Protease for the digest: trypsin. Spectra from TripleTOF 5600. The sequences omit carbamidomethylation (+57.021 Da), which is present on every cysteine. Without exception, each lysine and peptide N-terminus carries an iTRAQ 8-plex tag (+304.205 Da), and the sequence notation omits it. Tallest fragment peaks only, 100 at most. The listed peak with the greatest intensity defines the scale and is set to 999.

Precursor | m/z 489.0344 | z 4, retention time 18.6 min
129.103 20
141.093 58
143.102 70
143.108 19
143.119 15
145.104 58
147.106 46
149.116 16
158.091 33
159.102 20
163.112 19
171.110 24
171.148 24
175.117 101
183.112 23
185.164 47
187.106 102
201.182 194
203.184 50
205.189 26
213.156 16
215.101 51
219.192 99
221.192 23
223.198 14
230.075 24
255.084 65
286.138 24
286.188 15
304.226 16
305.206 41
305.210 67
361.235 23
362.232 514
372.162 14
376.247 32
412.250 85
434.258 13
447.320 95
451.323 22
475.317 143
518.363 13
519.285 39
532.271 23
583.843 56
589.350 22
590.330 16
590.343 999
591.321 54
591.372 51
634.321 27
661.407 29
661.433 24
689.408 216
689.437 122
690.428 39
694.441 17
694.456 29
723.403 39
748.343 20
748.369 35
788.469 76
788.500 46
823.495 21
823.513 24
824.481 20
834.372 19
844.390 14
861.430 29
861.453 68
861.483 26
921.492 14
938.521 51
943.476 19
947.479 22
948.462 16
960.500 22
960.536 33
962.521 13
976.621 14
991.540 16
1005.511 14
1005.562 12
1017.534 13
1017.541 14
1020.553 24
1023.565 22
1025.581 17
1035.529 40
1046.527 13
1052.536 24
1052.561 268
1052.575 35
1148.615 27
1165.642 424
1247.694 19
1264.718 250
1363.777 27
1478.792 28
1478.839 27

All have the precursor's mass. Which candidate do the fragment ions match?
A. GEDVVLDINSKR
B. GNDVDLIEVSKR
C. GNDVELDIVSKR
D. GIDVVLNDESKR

Final answer: D, GIDVVLNDESKR. Matched fragment ions of the b and y series: 3 for A, 3 for B, 3 for C and 15 for D.

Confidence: 0.99
Assigned peaks: 590.343 = b3, 362.232 = b1, 1165.642 = y7, 1052.561 = y6, 1264.718 = y8, 689.408 = b4, 475.317 = b2, 187.106 = internal-DV-CO, 175.117 = y1, 447.320 = a2, 412.250 = y4++, 788.469 = b5, 305.210 = whole tag, 215.101 = internal-DV, 938.521 = y5, 1035.529 = y6-NH3, 158.091 = y1-NH3, 694.456 = y3, 1478.792 = y10, 1363.777 = y9, 1148.615 = y7-NH3, 230.075 = internal-ND, 823.495 = y4, 1247.694 = y8-NH3, 921.492 = y5-NH3